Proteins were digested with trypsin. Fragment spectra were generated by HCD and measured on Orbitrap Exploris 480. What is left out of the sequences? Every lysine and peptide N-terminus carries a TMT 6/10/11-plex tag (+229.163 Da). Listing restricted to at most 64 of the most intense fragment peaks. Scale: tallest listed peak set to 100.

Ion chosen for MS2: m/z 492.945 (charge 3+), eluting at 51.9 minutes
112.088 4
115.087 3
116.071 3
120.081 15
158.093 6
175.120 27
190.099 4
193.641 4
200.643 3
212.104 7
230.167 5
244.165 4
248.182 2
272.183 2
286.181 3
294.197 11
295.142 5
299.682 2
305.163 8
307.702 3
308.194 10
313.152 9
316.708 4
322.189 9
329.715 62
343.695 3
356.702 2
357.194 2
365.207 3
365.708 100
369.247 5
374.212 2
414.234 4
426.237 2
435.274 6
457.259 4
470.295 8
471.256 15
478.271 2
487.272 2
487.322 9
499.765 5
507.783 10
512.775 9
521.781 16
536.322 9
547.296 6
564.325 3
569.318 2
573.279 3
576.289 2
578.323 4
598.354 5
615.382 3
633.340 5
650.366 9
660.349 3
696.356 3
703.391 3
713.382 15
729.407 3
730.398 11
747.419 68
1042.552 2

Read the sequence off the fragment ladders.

Since the precursor at m/z 492.945 has charge 3+, its neutral mass is 1475.813 Da.

y-ion series, C-terminus onward, starting at 19.018 (water plus a proton):
y1 175.120: +156.102 = R
y2 322.189: +147.069 = F
y3 435.274: +113.085 = L/I
y4 536.322: +101.048 = T
y5 650.366: +114.044 = N
y6 747.419: +97.053 = P
Taking the last y ion from MH+ leaves 729.40 = residues left unassigned

From the N-terminus, the b series, with one proton (1.007) as its origin:
b2 487.322: +486.315 = possibly R + T, after taking off the terminal +229.16
b3 615.382: +128.060 = Q
b ion 1042.552: +427.170 = residues left unassigned
Between the last b ion and the whole peptide (MH+ - H2O): 416.26 = residues left unassigned

Between the cleavages of b 615.382 and y 747.419, by the precursor mass: 115.03 = D

These steps get as far as (486.315 Da)QDPNTLFR, leaving the gaps open. L is written for L/I.

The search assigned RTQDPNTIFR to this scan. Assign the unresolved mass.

486.315: [TMT6plex]-RT, 486.312 by calculation
Its calculated mass is 1475.805 Da, and the precursor gives 1475.813.

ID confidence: almost certain, 99%
Peak annotations: y_1 at 175.120 | y_2 at 322.189 | y_3 at 435.274 | y_4 at 536.322 | y_5 at 650.366 | y_6 at 747.419 | y_6(2+) at 374.212 | b_1(2+) at 193.641 | b_2 at 487.322 | b_2(2+) at 244.165 | b_3 at 615.382 | b_3(2+) at 308.194 | b_4(2+) at 365.708 | b_5(2+) at 414.234 | b_6(2+) at 471.256 | b_7 at 1042.552 | b_7(2+) at 521.781 | b_8(2+) at 578.323 | y_1-17 at 158.093 | y_2-17 at 305.163 | y_5-17 at 633.340 | y_6-18 at 729.407 | y_6-18(2+) at 365.207 | b_2-17 at 470.295 | b_3-17 at 598.354 | b_3-17(2+) at 299.682 | b_4-17 at 713.382 | b_4-18(2+) at 356.702 | b_4-17(2+) at 357.194 | b_7-18(2+) at 512.775 | b_8-18(2+) at 569.318 | p-17(3+) at 487.272 | int PN at 212.104 | int PNT-18 at 295.142 | int PNT at 313.152 | int PNTI at 426.237 | immonium R-17 at 112.088 | immonium F at 120.081